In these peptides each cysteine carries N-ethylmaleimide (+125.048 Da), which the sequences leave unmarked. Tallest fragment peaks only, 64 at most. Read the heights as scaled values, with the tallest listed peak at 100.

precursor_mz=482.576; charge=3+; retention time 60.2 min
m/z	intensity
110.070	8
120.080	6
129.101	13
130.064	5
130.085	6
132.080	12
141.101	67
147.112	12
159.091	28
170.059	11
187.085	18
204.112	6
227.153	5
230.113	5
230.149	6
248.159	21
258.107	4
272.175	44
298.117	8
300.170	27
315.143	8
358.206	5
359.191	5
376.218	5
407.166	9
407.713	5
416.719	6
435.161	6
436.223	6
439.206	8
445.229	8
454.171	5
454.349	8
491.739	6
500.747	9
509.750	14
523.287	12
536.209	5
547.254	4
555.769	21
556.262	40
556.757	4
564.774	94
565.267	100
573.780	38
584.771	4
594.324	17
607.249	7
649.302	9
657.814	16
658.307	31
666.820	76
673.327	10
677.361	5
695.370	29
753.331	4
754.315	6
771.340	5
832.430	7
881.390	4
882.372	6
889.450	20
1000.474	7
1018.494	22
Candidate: LWQEGHTAFQTK (99%)
Mods: none
Calculated mass: 1444.7099 Da
Share of listed intensity explained: 70%
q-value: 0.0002
Termini: one end was not made by the enzyme
Fragment annotation: imm(H) = 110.070, imm(F) = 120.080, y1-H2O = 129.101, y1-NH3 = 130.085, y1 = 147.112, imm(W) = 159.091, QT internal = 230.113, y2-H2O = 230.149, y2 = 248.159, QE internal = 258.107, a2 = 272.175, b2 = 300.170, WQ internal = 315.143, y3-H2O = 358.206, y3-NH3 = 359.191, y3 = 376.218, y7-H2O^2+ = 407.713, y7^2+ = 416.719, y8-H2O^2+ = 436.223, y8^2+ = 445.229, y9-H2O^2+ = 500.747, y9^2+ = 509.750, y4 = 523.287, y10-H2O^2+ = 564.774, y10-NH3^2+ = 565.267, y10^2+ = 573.780, y5 = 594.324, y11-H2O^2+ = 657.814, y11-NH3^2+ = 658.307, y11^2+ = 666.820, y6-H2O = 677.361, y6 = 695.370, y7 = 832.430, y8 = 889.450, y9-H2O = 1000.474, y9 = 1018.494

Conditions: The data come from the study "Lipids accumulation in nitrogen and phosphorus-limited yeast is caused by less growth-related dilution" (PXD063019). The study's record names Yarrowia lipolytica and Rhodotorula toruloides. Sample conditions: strain: IFO0880; material: cells; method: label-free data-dependent acquisition, Orbitrap Fusion Lumos. Proteins were proteolysed with trypsin. Fragmentation was done with HCD.